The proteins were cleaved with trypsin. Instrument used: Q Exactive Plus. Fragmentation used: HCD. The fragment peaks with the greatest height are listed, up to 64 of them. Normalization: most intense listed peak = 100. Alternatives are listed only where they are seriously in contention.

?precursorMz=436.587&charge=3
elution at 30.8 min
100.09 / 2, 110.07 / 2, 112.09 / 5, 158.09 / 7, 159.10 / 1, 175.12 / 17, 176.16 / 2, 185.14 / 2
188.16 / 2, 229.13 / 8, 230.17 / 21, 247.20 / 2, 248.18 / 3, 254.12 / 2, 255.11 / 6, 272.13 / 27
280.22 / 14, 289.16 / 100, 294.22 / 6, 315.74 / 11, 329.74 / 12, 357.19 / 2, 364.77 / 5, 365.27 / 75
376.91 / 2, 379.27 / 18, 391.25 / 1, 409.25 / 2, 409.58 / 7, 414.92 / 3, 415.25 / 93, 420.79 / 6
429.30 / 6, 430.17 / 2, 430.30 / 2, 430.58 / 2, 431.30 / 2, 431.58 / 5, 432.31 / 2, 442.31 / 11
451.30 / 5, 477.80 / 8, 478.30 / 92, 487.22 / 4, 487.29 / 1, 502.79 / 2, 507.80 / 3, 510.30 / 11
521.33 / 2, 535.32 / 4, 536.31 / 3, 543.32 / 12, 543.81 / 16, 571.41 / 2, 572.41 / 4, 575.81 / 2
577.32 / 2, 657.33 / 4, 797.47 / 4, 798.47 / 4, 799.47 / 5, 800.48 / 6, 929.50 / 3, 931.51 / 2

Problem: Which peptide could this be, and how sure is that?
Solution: [TMT6plex]-K[TMT6plex]AVM[Oxidation]DNR (prob. 95%)

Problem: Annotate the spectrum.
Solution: {"imm. R-NH3": 112.09, "y1-NH3": 158.09, "y1": 175.12, "tag ion": 230.17, "y2-NH3": 272.13, "y2": 289.16, "b1++": 294.22, "b2++": 329.74, "b3++": 379.27, "prec-CH4SO+++": 415.25, "prec-H2O+++": 430.58, "y4-CH4SO": 487.22, "b5++": 510.30, "y6-CH4SO": 657.33}

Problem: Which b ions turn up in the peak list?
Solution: b1, b2, b3 and b5.

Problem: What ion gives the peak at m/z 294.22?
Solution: You are looking at b1++ at m/z 294.22, which corresponds to the first residue (K), charge 2+.

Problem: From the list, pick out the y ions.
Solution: y1 and y2.